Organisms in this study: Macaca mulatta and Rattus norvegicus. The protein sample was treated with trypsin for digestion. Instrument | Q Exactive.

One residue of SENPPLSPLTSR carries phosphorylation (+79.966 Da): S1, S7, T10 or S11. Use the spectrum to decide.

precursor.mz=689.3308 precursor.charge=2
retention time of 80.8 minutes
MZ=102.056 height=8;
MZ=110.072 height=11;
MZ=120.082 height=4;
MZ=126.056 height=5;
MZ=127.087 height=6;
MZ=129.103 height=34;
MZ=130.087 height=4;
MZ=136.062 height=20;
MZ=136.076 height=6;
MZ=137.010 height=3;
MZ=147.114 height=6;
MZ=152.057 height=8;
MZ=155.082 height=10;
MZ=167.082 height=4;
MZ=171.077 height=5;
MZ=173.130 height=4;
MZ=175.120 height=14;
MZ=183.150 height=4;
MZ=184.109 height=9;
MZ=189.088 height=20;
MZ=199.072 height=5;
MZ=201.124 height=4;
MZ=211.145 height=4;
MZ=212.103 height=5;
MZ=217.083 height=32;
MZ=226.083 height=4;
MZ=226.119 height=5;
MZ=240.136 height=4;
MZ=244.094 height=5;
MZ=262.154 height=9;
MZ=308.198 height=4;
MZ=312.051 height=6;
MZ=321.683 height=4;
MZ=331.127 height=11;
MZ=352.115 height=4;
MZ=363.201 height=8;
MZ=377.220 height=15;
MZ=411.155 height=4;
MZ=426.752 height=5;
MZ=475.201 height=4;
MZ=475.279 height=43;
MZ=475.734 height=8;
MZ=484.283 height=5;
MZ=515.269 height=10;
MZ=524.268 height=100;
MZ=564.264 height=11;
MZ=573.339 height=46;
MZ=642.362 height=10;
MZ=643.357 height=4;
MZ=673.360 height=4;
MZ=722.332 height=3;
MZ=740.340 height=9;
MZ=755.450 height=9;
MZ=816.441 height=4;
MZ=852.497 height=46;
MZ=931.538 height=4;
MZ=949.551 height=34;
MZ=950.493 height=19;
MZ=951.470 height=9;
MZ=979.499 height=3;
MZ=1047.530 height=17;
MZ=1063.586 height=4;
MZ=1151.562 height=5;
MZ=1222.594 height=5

SENPPLS(+79.97)PLTSR, modified at S7. S7, not T10, is consistent with y3+ at 363.201 and y5+ at 573.339. The site that agrees with y2+ at 262.154, y3+ at 363.201 and y5+ at 573.339 is S7 and not S11. For b2+ at 217.083, y9++ at 524.268 and y9+ at 1047.530, S7 gives a match and placement on S1 gives none.

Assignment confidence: 0.90
Fragment ions: 102.056 is immonium E, 175.120 is y1+, 183.150 is int PL-CO, 184.109 is int NP-CO, 189.088 is a2+, 199.072 is b2-H2O+, 211.145 is int PL, 212.103 is int NP, 217.083 is b2+, 226.083 is int EN-H2O, 244.094 is int EN, 262.154 is y2+, 308.198 is int PPL, 321.683 is y6-H3PO4++, 331.127 is b3+, 363.201 is y3+, 411.155 is b4-NH3+, 426.752 is y8-H3PO4++, 475.201 is int PPLS(+79.97), 475.279 is y9-H3PO4++, 524.268 is y9++, 573.339 is y5+, 642.362 is y6-H3PO4+, 722.332 is y6-H2O+, 740.340 is y6+, 755.450 is y7-H3PO4+, 852.497 is y8-H3PO4+, 949.551 is y9-H3PO4+, 1047.530 is y9+, 1063.586 is y10-H3PO4+